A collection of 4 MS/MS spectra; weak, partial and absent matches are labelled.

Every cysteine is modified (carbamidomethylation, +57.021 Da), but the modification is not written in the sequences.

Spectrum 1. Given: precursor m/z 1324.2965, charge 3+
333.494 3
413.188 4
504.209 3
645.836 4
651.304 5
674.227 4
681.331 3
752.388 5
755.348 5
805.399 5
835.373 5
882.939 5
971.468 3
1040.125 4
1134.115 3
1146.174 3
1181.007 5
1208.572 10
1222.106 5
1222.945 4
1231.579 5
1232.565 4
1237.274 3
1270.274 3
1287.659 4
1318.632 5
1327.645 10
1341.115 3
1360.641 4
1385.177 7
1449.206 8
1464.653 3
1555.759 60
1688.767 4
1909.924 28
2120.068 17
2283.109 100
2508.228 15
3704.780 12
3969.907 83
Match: IGRFGYGYGPYQPVPEQPLYPQPYQPQYQQYTF selected as M+1 (20%) / IGRFGYGYGPYQPVPEQPLYPQPYQ[Deamidated]PQYQQYTF (15%) / IGRFGYGYGPYQPVPEQPLYPQ[Deamidated]PYQPQYQQYTF (5%)
Precursor neutral mass: 3969.868 Da (M+1 peak)
Ions assigned, taking the likeliest candidate:
mz,ion
971.47,b9
1231.58,b11
1555.76,b14
1909.92,b17
2120.07,b19
2283.11,b20
2508.23,b22

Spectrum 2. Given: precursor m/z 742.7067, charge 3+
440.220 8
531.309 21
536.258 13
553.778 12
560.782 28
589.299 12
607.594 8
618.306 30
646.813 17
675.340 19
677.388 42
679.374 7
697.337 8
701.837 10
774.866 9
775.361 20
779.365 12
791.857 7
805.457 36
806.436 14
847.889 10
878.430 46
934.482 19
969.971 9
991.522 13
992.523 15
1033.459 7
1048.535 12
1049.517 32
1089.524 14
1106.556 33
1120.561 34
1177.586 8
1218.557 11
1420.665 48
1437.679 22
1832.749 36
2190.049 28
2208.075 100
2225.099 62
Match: none found
Precursor neutral mass: 2225.098 Da

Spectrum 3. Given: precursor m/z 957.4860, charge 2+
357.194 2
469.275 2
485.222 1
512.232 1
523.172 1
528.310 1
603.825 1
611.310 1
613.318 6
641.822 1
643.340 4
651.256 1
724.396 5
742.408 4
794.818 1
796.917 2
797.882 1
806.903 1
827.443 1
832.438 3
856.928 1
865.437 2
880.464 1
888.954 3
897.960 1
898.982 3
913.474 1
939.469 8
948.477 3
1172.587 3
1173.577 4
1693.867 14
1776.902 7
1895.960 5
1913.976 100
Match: AIGGGLSSVGGGSSTIKYTTT (99%)
Precursor error: -8.7 ppm | Precursor neutral mass: 1912.957 Da | Termini: one end was not made by the enzyme
Ions assigned:
mz,ion
469.28,b6
485.22,y4
613.32,y5
643.34,b8
724.40,b9-H2O
742.41,b9
796.92,b18++
827.44,y7
856.93,y19-NH3++
865.44,y19++
888.95,b20-H2O++
897.96,b20++
913.47,b12
948.48,prec-H2O++
1172.59,y12
1693.87,b19
1776.90,b20-H2O
1913.98,prec

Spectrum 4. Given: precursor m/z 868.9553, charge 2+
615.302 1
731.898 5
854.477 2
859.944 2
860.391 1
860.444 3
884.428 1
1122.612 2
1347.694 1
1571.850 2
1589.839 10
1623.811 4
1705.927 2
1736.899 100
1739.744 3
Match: IPGGLSEAKPATPEIQE (90%)
Precursor error: -1.8 ppm | Protein match: Cystatin-A (CSTA, P01040) | Precursor neutral mass: 1735.896 Da | Termini: one end was not made by the enzyme
Ions assigned:
mz,ion
615.30,y5
859.94,prec-H2O++
860.44,prec-NH3++
884.43,y8
1122.61,b12
1571.85,b16-H2O
1589.84,b16
1623.81,y16
1736.90,prec

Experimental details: Species of origin: Homo sapiens. Proteins were cut into peptides with trypsin. Spectra were recorded on timsTOF Pro using CID fragmentation.